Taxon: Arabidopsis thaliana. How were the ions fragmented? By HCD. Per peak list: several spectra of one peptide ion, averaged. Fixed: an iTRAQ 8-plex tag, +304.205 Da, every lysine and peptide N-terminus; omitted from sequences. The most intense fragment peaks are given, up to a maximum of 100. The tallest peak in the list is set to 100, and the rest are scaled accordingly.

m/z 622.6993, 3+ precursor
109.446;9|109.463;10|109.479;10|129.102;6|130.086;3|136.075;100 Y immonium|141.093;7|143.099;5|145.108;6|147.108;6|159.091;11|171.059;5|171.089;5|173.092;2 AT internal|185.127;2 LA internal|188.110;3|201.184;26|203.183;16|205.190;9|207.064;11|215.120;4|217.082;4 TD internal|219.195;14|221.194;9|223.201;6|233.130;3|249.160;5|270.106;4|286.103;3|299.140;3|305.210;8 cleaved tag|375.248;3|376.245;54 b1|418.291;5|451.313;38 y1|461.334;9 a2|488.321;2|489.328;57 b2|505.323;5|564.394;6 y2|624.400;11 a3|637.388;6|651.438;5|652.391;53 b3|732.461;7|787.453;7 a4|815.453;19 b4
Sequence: AIYYLATDSLK
Est. probability: 99%
Modifications: only the fixed ones
Elemental formula: C73[13C]14H140N18[15N]2O24
Calculated mass: 1865.0760 Da
Matched intensity: 62%
Cleavages seen: 6 of 10
Residues the ladder does not order: L5-S9